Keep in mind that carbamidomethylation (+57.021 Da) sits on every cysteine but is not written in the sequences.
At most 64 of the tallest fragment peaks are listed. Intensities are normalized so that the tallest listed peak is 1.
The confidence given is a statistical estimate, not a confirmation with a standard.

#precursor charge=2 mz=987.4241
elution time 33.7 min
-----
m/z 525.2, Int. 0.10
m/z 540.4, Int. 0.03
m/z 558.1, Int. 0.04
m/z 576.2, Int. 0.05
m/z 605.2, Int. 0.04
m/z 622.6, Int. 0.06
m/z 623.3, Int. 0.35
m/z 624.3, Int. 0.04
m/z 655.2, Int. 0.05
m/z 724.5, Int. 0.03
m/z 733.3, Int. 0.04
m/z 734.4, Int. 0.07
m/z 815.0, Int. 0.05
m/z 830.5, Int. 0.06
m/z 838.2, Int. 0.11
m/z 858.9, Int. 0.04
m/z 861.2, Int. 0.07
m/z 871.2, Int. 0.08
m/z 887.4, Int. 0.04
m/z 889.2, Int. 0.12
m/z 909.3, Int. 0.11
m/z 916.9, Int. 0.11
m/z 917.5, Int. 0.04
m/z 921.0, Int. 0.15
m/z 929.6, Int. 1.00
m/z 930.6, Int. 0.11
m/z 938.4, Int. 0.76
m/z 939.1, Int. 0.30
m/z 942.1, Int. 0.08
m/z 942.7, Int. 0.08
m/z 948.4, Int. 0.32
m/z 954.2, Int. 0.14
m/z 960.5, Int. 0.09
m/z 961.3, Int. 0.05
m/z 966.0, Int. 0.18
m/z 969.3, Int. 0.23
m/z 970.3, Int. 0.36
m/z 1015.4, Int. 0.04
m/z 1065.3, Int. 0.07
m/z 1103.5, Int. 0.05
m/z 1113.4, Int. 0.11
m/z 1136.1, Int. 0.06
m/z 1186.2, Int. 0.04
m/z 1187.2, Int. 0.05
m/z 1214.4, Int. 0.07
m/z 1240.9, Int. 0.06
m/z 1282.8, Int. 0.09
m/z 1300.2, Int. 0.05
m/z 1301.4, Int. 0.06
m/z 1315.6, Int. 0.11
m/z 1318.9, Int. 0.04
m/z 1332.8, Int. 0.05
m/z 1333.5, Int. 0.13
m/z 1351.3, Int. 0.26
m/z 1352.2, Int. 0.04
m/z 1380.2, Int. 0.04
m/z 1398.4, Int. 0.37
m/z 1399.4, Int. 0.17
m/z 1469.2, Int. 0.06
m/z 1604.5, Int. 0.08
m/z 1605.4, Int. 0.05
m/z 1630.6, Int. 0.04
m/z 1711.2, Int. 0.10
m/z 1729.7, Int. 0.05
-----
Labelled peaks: 623.3 y5+, 838.2 y7+ +SQ, 909.3 y8+ +A, 1113.4 y10+ +GF, 1214.4 y11+ +T, 1301.4 y12+ +S, 1398.4 y13+ +P, 858.9 y16++ +SCA, 887.4 y17++ +G, 576.2 b6+, 861.2 b9+ +PST, 1065.3 b11+ +GF, 1351.3 b14+ +ASQ, 525.2 y5-H3PO4+, 605.2 y5-H2O+, 733.3 y6-H2O+, 1015.4 y10-H3PO4+, 558.1 b6-H2O+, 655.2 b7-H2O+, 1333.5 b14-H2O+, 1604.5 b17-H3PO4+, 938.4 precursor-H3PO4++, 624.3 y5+ isotope, 1352.2 b14+ isotope, 1399.4 y13+ isotope, 1605.4 b17-H3PO4+ isotope
Candidates, best first:
* LSGSCAPSTGFASQPSS[+79.9663]PR: moderate
* LSGSCAPSTGFASQPS[+79.9663]SPR: very low
Source protein: DNA helicase B (Helb, Q6NVF4)
Protein positions: 930-948
Protein's organism: Mus musculus
Observed mass: 1972.834 Da

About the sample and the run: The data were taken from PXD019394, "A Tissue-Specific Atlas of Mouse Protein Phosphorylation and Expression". The sample comes from Mus musculus. Sample details: run type: fraction series; material: testis; extract: phosphopeptides, SCX-IMAC enrichment; fraction: 4. Digested with trypsin. Spectra from LTQ Orbitrap, fragmentation method CID. Low-resolution MS/MS; allow 0.5 m/z on fragment masses.